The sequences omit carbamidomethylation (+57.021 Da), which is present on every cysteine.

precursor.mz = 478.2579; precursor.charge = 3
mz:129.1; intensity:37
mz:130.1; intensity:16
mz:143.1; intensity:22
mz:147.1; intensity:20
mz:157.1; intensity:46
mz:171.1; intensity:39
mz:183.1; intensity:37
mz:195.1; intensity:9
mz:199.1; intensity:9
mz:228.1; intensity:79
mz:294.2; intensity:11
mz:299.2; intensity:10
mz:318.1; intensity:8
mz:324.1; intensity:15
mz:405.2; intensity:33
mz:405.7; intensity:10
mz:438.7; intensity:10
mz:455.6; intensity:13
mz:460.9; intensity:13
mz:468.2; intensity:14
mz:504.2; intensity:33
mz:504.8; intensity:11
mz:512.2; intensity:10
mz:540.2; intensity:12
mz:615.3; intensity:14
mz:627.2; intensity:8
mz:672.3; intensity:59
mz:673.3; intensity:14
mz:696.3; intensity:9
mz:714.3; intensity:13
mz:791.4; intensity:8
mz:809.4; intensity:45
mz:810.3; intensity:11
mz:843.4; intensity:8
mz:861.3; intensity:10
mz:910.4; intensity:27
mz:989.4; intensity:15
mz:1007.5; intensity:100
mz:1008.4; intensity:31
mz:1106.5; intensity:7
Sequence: VGAVVPTHGFSSFK (prob. 99%)
PTMs: none
Calculated monoisotopic mass: 1431.7510 Da
Precursor error: +0.6 ppm
Intensity explained: 69%
Bond coverage: 11 of 13
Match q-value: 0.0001
Observed mass: 1431.752 Da
Peak annotations: 129.1 a2 or y1-H2O | 147.1 y1 | 157.1 b2 | 228.1 b3 | 294.2 y2 | 299.2 a4 | 405.2 y7²⁺ | 455.6 y8²⁺ | 468.2 y4 | 504.2 y9²⁺ | 615.3 y5 | 672.3 y6 | 673.3 y6 isotope | 791.4 y7-H2O | 809.4 y7 | 810.3 y7 isotope | 910.4 y8 | 1007.5 y9 | 1008.4 y9 isotope | 1106.5 y10

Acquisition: The digestion used trypsin. Fragmentation mode: HCD. Low-resolution MS/MS; allow 0.5 m/z on fragment masses.